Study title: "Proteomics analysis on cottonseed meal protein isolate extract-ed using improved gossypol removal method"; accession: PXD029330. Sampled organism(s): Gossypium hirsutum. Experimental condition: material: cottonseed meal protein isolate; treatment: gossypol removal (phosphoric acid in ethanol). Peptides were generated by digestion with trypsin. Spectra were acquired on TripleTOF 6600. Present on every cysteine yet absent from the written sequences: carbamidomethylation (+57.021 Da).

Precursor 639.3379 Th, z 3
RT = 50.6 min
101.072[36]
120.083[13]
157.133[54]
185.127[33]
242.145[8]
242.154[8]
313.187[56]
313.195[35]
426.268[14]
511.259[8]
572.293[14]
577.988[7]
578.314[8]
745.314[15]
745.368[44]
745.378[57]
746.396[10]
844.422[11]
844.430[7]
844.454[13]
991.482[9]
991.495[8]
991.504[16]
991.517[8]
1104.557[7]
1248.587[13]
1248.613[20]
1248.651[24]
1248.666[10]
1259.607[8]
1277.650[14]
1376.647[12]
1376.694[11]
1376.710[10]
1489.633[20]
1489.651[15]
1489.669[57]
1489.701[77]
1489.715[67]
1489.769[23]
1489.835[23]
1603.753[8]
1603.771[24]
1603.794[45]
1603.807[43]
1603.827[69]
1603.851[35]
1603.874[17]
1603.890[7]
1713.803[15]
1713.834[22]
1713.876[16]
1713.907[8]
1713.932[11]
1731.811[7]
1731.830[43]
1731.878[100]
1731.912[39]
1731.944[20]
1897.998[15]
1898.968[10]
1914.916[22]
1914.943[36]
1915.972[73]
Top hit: ALQLNQGSIFVPHYNSK (secure)
Mods: none; Calculated mass: 1914.9952 Da; Matched intensity: 32%; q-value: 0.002; Peptide ends: one end was not made by the enzyme; Stretches of unproven order: A1-L2, G7-I9, P12-H13, Y14-K17
Assignments:
101.072[36] "imm(Q)"
120.083[13] "imm(F)"
157.133[54] "a2"
185.127[33] "b2"
242.145[8] "?"
242.154[8] "?"
313.187[56] "b3"
313.195[35] "?"
426.268[14] "b4"
511.259[8] "y4"
572.293[14] "?"
577.988[7] "?"
578.314[8] "?"
745.314[15] "?"
745.368[44] "y6"
745.378[57] "?"
746.396[10] "?"
844.422[11] "?"
844.430[7] "y7"
844.454[13] "?"
991.482[9] "?"
991.495[8] "?"
991.504[16] "y8"
991.517[8] "?"
1104.557[7] "?"
1248.587[13] "?"
1248.613[20] "?"
1248.651[24] "y11"
1248.666[10] "?"
1259.607[8] "?"
1277.650[14] "?"
1376.647[12] "?"
1376.694[11] "y12"
1376.710[10] "?"
1489.633[20] "?"
1489.651[15] "?"
1489.669[57] "?"
1489.701[77] "?"
1489.715[67] "?"
1489.769[23] "?"
1489.835[23] "?"
1603.753[8] "?"
1603.771[24] "?"
1603.794[45] "?"
1603.807[43] "?"
1603.827[69] "y14"
1603.851[35] "?"
1603.874[17] "?"
1603.890[7] "?"
1713.803[15] "?"
1713.834[22] "?"
1713.876[16] "y15-H2O"
1713.907[8] "?"
1713.932[11] "?"
1731.811[7] "?"
1731.830[43] "?"
1731.878[100] "y15"
1731.912[39] "?"
1731.944[20] "?"
1897.998[15] "?"
1898.968[10] "?"
1914.916[22] "?"
1914.943[36] "?"
1915.972[73] "?"